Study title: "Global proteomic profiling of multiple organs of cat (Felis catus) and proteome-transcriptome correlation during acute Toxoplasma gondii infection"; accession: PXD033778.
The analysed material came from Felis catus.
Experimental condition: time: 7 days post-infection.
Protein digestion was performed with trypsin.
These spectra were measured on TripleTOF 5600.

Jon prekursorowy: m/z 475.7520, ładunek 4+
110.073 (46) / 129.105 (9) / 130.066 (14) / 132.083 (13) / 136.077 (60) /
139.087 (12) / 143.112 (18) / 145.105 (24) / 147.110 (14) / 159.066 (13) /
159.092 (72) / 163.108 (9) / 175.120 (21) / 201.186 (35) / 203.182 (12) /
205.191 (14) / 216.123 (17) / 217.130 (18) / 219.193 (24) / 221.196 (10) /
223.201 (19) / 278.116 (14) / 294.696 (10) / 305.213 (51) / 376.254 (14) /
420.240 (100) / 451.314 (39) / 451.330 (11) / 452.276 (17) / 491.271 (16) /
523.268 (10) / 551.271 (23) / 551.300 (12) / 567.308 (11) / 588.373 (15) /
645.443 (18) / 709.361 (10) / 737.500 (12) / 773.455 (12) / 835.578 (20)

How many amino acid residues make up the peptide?
Residue count: 10.

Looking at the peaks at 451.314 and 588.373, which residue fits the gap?
Gap of 137.059 observed, consistent with residue mass 137.059 for histidine (H).

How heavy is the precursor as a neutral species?
Subtract 1.00728 from the m/z and multiply the result by 4: 1898.979 Da.

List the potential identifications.
(+304.21)-DMWYNLGQHK(+304.21) (confidence 0.98)

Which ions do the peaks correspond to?
m/z 420.24: b1
m/z 159.09: imm W
m/z 136.08: imm Y
m/z 305.21: tag ion
m/z 110.07: imm H
m/z 451.31: y1
m/z 551.27: b2
m/z 588.37: y2
m/z 773.46: y4
m/z 294.70: y2++
m/z 709.36: a3

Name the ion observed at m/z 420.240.
The peak at m/z 420.240 is b1: the first residue (D), charge 1+.

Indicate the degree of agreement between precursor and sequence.
-7.0 ppm, based on a calculated m/z of 475.7553.